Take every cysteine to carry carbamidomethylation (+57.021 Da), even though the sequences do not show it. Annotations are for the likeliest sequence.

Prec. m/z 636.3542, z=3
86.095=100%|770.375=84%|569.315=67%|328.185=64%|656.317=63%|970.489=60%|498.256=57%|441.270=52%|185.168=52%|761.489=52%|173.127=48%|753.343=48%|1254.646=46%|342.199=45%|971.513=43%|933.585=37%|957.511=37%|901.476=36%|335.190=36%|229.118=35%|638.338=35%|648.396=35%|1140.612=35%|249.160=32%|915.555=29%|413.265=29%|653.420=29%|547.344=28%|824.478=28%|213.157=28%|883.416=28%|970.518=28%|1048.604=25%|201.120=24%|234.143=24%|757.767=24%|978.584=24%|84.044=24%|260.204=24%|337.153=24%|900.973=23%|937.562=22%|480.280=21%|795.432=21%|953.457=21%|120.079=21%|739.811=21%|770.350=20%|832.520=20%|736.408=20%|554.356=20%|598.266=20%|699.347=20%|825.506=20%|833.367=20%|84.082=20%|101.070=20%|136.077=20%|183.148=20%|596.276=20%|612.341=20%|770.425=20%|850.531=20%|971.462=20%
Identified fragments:
- 84.08: immonium K-17
- 86.10: immonium L/I
- 136.08: immonium Y
- 185.17: a(2)
- 213.16: b(2)
- 229.12: internal LD
- 234.14: y(2)
- 328.19: b(3)
- 335.19: y(3)
- 342.20: internal LDL
- 441.27: b(4)
- 498.26: y(4)
- 554.36: b(5)
- 653.42: b(6)
- 656.32: y(6)
- 753.34: y(7)-17
- 770.38: y(7)
- 824.48: b(8)
- 937.56: b(9)
- 953.46: y(9)-17
- 970.49: y(9)
- 1140.61: y(11)
- 1254.65: y(12)
What it could be:
1. VLDLIVNGISINSAYTSK - 99%
PTMs: none
Calculated monoisotopic mass: 1906.0411 Da
Precursor error: -0.2 ppm
Share of listed intensity explained: 47%
Bonds covered: 13 of 17
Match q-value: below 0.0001
Precursor neutral mass: 1906.041 Da

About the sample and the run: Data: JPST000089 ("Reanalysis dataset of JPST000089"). This sample is of Homo sapiens origin. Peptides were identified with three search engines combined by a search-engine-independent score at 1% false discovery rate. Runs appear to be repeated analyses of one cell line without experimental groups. Recorded for this sample: strain: TIG-120; material: dermal fibroblast cells. The protease here was trypsin. MS used: TripleTOF 5600.